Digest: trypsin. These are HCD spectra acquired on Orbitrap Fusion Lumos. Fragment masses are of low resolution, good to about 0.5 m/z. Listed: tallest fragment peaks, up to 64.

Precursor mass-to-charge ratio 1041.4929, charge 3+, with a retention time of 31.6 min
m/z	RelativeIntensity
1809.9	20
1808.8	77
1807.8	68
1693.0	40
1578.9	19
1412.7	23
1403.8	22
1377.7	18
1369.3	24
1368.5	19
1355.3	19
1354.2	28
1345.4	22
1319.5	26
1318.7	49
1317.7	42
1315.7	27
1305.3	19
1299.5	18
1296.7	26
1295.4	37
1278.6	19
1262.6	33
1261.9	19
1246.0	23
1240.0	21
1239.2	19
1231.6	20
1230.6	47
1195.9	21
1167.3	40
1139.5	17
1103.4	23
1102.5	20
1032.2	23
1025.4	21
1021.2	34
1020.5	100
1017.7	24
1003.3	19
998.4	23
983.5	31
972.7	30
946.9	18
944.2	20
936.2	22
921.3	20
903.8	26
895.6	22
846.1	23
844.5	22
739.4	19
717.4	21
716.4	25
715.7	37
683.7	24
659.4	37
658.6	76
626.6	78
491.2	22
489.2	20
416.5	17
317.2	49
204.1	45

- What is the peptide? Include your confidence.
  DAISESDRNNQSPYDDPVM(ox)KEDIAVLGK (prob. 0.99)

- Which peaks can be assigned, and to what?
  204.1 → y2
317.2 → y3
416.5 → y4
658.6 → y12++
715.7 → y7
844.5 → y8
846.1 → y15-H2O++
895.6 → b16-H2O++
903.8 → y16++
944.2 → b17-H2O++
946.9 → y17++
972.7 → y9
1003.3 → y27+++
1102.5 → b10
1230.6 → b11
1231.6 → b11 iso1
1261.9 → b22++
1299.5 → b12-H2O
1315.7 → y12
1317.7 → b12
1318.7 → b23++
1345.4 → b24-H2O++
1354.2 → b24++
1368.5 → y24++
1403.8 → b25++
1693.0 → b15
1807.8 → b16
1808.8 → b16 iso1

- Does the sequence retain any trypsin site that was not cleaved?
  n = 2; after R8 and K20.

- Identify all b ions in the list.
  b10, b11, b12, b15, b16, b22, b23, b24 and b25.